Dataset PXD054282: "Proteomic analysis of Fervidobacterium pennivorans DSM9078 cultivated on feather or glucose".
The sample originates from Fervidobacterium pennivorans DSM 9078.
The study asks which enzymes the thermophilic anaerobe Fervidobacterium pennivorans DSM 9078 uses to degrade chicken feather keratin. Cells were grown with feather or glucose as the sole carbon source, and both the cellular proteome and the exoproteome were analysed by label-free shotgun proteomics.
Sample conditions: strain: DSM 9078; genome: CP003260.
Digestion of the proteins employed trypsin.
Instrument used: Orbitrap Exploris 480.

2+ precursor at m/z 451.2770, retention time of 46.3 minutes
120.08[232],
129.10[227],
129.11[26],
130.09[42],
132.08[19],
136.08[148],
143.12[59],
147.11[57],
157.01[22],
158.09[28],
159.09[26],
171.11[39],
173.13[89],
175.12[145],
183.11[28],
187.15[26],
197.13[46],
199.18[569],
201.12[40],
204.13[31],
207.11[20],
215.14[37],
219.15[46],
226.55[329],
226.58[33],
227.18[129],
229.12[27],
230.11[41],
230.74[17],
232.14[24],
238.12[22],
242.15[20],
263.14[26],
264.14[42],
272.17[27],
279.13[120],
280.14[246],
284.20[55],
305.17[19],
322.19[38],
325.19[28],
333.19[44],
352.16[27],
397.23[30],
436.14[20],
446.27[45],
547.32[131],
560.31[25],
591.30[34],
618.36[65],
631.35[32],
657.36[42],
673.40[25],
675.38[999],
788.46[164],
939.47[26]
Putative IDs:
- LLGATLTGR | secure, 99%
Monoisotopic mass: 900.5393 Da | Share of listed intensity explained: 55% | Bonds covered: 8 of 8 | Organism: Fervidobacterium pennivorans | Specificity: one end was not made by the enzyme | Stretches of unproven order: none
Ion assignments: 675.38 y7, 199.18 a2, 788.46 y8, 175.12 y1, 547.32 y5, 227.18 b2, 618.36 y6, 143.12 internal LG-CO, 284.20 b3, 197.13 internal TL-H2O, 446.27 y4, 333.19 y3, 657.36 y7-H2O, 230.11 internal GAT, 171.11 internal LG, 215.14 internal TL, 158.09 y1-NH3, 187.15 internal TL-CO, 129.11 immonium R, 232.14 y2, 242.15 internal LGA